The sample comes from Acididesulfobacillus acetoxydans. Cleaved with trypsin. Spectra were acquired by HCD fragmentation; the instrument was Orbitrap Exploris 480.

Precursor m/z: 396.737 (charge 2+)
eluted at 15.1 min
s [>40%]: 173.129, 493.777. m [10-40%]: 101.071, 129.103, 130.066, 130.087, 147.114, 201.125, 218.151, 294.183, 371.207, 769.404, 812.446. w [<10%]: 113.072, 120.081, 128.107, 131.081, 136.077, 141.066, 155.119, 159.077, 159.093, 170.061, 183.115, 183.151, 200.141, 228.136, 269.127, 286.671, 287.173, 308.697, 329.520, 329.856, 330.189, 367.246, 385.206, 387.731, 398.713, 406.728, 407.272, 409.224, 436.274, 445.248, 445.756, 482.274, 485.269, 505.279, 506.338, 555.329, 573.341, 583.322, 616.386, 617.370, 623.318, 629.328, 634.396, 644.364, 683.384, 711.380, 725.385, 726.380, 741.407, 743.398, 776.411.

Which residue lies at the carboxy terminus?
Lysine (K)

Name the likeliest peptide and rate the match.
1. GTQVLFK (high)

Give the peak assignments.
immonium Q 101.071
immonium F 120.081
y1-H2O 129.103
y1-NH3 130.087
a2 131.081
b2-H2O 141.066
y1 147.114
b2 159.077
b3-H2O 269.127
y2 294.183
prec-H2O++ 387.731
y3 407.272
y4 506.338
y5-NH3 617.370
b6-NH3 629.328
y5 634.396

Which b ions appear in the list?
b2.